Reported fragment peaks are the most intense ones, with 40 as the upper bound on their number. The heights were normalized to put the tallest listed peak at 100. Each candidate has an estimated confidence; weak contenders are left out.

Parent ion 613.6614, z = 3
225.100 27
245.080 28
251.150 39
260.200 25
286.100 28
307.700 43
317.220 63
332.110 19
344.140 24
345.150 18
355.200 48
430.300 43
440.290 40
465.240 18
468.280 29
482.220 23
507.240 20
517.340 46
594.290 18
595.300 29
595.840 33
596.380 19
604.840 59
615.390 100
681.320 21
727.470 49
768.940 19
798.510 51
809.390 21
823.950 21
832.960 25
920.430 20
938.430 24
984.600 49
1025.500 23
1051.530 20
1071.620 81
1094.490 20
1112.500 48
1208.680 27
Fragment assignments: 225.100: HS internal | 251.150: LH internal | 260.200: y2 | 286.100: b3-H2O | 307.700: y6²⁺ | 317.220: y3 | 332.110: SED internal | 355.200: PSLG internal | 430.300: y4 | 468.280: PSLGL internal | 517.340: y5 | 595.840: y11-H2O²⁺ | 596.380: y6-H2O | 604.840: y11²⁺ | 727.470: y7 | 798.510: y8 | 823.950: y15-H2O²⁺ | 832.960: y15²⁺ | 984.600: y9 | 1071.620: y10 | 1094.490: b10-H2O | 1112.500: b10 | 1208.680: y11
Peptide call: SSEDVLHSWAIPSLGLK
Confidence: confident, 99%
PTMs: none | Monoisotopic mass: 1837.9574 Da | Explained intensity: 66% | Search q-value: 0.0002 | Protein's organism: Rattus norvegicus | Precursor neutral mass: 1837.962 Da | Termini: one end was not made by the enzyme | Order not fixed by the main ion series: E3-L6, L16-K17

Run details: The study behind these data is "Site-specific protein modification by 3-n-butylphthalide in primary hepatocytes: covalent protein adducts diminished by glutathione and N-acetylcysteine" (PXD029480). Taxonomy: Rattus norvegicus. Digestion of the proteins employed trypsin. The instrument used was Q Exactive HF-X.